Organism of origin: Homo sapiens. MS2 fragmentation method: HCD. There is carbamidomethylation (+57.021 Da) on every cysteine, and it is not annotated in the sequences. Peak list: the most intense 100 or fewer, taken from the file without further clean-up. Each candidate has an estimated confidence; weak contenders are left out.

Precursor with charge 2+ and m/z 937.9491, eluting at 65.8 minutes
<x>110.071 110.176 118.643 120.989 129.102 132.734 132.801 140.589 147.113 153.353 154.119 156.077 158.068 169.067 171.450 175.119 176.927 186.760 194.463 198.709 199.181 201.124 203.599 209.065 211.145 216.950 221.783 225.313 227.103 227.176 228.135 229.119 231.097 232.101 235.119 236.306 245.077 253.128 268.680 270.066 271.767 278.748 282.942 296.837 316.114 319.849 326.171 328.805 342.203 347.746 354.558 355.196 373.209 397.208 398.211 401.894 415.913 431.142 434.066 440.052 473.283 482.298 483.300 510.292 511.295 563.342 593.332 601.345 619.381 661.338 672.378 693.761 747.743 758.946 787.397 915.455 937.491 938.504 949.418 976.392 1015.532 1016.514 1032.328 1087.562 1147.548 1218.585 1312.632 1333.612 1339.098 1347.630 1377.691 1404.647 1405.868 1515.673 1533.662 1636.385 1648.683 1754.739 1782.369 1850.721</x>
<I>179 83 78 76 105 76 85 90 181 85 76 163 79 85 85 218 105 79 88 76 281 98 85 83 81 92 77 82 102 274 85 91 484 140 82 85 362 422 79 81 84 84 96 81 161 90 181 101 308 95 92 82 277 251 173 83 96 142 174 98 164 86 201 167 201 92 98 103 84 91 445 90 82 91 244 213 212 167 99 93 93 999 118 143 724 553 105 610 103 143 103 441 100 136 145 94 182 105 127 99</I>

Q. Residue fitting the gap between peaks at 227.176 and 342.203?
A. The spacing of 115.027 matches aspartate (D), whose residue mass is 115.027.

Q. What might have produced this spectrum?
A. ILDEADAMTQDAQNALR (confident)

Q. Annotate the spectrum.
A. 175.119 (y1) | 199.181 (a2) | 227.176 (b2) | 316.114 (internal-DEA) | 342.203 (b3) | 431.142 (internal-DEAD) | 473.283 (y4) | 601.345 (y5) | 672.378 (y6) | 787.397 (y7) | 915.455 (y8) | 1016.514 (y9) | 1147.548 (y10) | 1218.585 (y11) | 1333.612 (y12) | 1404.647 (y13) | 1515.673 (y14-H2O)

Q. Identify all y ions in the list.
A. y1, y4, y5, y6, y7, y8, y9, y10, y11, y12 and y13.

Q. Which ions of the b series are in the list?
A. b2 and b3.

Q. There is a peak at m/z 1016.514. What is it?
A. m/z 1016.514 corresponds to y9, i.e. the last 9 residues (TQDAQNALR), charge 1+.